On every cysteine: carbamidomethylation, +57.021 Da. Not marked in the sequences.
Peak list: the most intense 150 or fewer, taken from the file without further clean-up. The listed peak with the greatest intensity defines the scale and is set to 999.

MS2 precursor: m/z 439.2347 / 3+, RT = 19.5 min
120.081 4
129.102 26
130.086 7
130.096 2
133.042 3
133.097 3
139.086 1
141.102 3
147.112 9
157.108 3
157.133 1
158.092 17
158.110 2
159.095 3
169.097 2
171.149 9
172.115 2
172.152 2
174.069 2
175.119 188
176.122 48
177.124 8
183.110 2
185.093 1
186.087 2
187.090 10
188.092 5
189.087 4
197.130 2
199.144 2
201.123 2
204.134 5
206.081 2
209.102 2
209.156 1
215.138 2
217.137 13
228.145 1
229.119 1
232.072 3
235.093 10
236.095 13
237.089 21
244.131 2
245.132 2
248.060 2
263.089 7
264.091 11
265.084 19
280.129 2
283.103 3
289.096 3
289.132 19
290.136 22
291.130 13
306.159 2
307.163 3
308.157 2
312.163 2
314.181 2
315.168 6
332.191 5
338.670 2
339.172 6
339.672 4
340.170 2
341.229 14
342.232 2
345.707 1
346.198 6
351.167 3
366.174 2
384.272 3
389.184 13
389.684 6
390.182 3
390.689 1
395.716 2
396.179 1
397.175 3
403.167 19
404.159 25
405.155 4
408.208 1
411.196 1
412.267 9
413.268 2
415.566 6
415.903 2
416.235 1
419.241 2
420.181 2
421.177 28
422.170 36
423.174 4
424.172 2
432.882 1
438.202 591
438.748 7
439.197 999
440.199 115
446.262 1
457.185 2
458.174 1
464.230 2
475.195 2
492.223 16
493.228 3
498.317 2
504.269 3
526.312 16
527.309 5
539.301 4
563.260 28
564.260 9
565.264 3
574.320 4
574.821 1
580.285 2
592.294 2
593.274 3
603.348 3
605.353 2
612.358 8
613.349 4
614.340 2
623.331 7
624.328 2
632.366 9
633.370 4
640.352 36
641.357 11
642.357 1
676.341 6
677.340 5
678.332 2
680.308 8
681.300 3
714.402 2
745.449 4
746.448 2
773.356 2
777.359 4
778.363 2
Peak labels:
  147.112 y1 +K
  204.134 y2 +G
  332.191 y3 +Q
  492.223 y4 +C
  563.260 y5 +A
  676.341 y6 +L
  228.145 b2 +RA
  341.229 b3 +L
  412.267 b4 +A
  526.312 b5 +N
  640.352 b6 +N
  129.102 y1-18
  130.086 y1-17
  314.181 y3-18
  315.168 y3-17
  475.195 y4-17
  773.356 y7-17
  623.331 b6-17
  312.163 b6-17^2
  384.272 a4
  498.317 a5
  612.358 a6
  133.042 imm(C(cam))
  342.232 b3 iso1
  413.268 b4 iso1
  493.228 y4 iso1
  564.260 y5 iso1
  565.264 y5 iso2
  641.357 b6 iso1
  642.357 b6 iso2
  677.340 y6 iso1
Possible sequences: {"RALANNLACQGK": 0.99}
Precursor mass error: -0.3 ppm; From protein: Fructose-bisphosphate aldolase (ALDOAA, E6ZH34); Measured neutral mass: 1314.682 Da

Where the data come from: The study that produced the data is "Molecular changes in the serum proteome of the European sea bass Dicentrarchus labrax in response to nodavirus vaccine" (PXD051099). Taxon: Dicentrarchus labrax. Recorded for this sample: material: blood serum. Proteins were cut into peptides with trypsin. Recorded on Orbitrap Exploris 480.